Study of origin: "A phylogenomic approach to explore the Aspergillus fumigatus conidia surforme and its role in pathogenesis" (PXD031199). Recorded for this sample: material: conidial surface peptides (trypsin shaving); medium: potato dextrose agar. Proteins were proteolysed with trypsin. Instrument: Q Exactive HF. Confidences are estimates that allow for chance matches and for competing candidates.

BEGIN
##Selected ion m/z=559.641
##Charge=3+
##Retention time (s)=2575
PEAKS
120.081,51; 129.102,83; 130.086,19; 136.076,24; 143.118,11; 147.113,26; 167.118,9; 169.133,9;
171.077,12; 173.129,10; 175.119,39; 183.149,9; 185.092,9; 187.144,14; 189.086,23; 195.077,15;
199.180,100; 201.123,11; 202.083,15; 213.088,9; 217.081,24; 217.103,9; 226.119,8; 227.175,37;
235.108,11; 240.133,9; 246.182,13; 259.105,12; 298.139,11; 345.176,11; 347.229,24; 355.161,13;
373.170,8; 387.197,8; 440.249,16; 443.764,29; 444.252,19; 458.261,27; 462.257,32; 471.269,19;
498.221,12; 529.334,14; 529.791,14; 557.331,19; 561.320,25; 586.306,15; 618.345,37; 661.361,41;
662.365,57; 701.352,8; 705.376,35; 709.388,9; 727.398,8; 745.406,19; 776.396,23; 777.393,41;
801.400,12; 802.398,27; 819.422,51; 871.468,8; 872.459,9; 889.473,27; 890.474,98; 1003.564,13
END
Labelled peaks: y1 +K = 147.113 | y2 +V = 246.182 | y3 +T = 347.229 | y4 +D = 462.257 | y5 +V = 561.320 | y6 +G = 618.345 | y7 +S = 705.376 | y8 +N = 819.422 | b2 +SE = 217.081 | b3 +K = 345.176 | b4 +L = 458.261 | b5 +V = 557.331 | b7 +ST = 745.406 | y1-18 = 129.102 | y1-17 = 130.086 | y4-18 = 444.252 | y8-18 = 801.400 | y8-17 = 802.398 | b4-18 = 440.249 | b7-18 = 727.398 | a2 = 189.086 | a5 = 529.334 | int NSG = 259.105 | int GVDT = 373.170
Putative peptide: SEKLVSTINSGVDTVK
Assignment confidence: 99%
Chemical formula: C71H125N19O27; Monoisotopic mass: 1675.8992 Da; Intensity explained: 40%; Neutral mass: 1675.901 Da